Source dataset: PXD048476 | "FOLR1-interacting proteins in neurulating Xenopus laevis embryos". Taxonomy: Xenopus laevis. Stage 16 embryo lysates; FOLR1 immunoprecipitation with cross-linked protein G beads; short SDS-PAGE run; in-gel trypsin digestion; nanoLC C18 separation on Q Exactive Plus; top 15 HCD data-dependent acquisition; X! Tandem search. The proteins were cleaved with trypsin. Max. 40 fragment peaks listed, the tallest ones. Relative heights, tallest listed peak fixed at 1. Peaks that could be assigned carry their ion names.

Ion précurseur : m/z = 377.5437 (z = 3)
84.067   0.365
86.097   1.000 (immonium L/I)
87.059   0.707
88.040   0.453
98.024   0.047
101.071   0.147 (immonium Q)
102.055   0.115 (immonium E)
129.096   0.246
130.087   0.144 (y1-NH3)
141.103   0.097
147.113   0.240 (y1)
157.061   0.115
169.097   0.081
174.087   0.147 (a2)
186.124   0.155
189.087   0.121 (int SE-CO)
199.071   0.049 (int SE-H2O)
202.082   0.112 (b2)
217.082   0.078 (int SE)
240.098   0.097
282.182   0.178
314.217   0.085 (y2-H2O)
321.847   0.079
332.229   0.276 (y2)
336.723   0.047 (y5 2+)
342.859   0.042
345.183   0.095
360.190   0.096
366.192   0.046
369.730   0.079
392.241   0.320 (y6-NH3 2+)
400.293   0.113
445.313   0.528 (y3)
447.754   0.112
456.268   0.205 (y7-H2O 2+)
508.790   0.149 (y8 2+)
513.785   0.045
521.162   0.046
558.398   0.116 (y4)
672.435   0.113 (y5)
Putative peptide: NSEQNILK[Carbamidomethyl]K (prob. 0.90)
Formula: C47H83N15O17; Precursor error: +0.1 ppm; Share of listed intensity explained: 55%; Bond coverage: 7 of 8; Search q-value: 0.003; Organism: Xenopus laevis; Stretches of unproven order: E3-Q4